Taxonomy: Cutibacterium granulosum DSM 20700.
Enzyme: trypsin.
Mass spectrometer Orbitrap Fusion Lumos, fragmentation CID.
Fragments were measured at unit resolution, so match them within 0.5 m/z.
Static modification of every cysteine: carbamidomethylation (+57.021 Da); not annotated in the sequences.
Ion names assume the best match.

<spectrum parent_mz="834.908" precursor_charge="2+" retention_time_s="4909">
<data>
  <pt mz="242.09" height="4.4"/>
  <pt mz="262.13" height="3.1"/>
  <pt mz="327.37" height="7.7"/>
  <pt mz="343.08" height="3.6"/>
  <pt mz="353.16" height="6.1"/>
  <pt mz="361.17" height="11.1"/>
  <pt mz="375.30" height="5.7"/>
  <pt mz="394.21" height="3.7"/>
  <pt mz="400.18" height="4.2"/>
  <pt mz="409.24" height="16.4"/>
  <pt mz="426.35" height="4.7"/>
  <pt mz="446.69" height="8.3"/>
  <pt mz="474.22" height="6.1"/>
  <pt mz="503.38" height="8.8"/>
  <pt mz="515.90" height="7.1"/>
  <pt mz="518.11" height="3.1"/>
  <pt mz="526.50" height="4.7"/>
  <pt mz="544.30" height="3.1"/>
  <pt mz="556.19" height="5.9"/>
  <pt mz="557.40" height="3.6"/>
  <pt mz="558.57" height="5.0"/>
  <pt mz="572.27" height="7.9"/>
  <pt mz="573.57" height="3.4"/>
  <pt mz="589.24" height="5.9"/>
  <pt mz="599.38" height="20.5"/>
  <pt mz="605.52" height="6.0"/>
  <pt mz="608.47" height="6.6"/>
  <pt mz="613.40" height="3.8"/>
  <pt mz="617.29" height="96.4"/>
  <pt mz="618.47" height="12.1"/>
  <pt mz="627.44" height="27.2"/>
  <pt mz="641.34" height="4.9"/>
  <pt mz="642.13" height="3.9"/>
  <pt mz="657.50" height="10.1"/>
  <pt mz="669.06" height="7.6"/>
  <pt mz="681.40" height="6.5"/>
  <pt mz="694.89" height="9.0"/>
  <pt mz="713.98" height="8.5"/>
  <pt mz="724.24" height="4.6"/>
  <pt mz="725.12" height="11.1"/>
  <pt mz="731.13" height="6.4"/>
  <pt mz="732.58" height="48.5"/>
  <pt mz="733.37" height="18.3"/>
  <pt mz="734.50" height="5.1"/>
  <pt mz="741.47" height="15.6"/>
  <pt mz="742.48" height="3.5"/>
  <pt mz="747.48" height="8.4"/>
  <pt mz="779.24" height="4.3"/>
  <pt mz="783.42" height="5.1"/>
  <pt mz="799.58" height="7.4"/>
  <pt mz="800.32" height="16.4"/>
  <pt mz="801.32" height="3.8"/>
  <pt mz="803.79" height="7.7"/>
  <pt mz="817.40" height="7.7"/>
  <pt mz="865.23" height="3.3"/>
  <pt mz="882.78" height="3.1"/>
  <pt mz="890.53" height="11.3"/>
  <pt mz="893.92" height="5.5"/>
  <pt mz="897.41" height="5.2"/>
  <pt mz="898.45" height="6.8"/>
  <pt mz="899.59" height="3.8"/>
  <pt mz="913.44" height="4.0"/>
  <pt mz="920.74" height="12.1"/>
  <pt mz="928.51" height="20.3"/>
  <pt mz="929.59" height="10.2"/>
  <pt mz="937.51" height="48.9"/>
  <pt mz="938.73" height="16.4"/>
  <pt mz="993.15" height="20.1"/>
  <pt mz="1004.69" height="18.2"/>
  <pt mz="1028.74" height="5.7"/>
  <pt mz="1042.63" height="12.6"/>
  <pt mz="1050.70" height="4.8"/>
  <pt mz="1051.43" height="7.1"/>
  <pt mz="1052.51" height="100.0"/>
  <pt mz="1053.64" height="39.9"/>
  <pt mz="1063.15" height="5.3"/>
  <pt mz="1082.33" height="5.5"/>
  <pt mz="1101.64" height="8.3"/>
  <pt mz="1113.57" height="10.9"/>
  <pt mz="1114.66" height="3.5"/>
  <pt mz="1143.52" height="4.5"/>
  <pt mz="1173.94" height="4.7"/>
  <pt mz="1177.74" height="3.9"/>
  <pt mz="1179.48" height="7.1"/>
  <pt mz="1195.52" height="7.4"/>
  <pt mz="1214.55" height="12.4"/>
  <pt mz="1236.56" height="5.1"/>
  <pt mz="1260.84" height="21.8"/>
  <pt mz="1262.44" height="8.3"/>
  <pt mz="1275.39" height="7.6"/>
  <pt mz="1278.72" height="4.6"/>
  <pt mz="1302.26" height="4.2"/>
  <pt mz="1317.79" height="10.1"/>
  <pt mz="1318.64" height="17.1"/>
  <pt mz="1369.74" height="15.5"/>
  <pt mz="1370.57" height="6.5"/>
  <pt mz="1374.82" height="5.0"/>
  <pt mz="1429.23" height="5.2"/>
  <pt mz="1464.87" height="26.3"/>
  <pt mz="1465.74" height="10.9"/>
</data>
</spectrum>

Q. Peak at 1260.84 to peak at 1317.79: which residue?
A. For a gap of 56.95, the match is glycine (G), with residue mass 57.02.

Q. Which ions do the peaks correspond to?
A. 409.24 -> y3+; 627.44 -> y5+; 741.47 -> y6+; 937.51 -> y8+; 1052.51 -> y9+; 1369.74 -> y12+; 617.29 -> b6+; 732.58 -> b7+; 928.51 -> b9+; 1042.63 -> b10+; 1113.57 -> b11+; 1260.84 -> b12+; 1317.79 -> b13+; 1464.87 -> b14+; 599.38 -> b6-H2O+; 618.47 -> b6+ M+1; 742.48 -> y6+ M+1; 929.59 -> b9+ M+1; 1053.64 -> y9+ M+1; 1114.66 -> b11+ M+1; 1370.57 -> y12+ M+1; 1465.74 -> b14+ M+1

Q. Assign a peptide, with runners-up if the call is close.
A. VAEFGIDPVNAFGFW - 0.99

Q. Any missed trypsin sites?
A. No missed sites.

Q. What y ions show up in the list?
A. y3, y5, y6, y8, y9 and y12.

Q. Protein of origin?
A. Glucose-6-phosphate isomerase (pgi, A0A9X5R2Z1), residues 264 to 278.

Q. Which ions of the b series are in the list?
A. b6, b7, b9, b10, b11, b12, b13 and b14.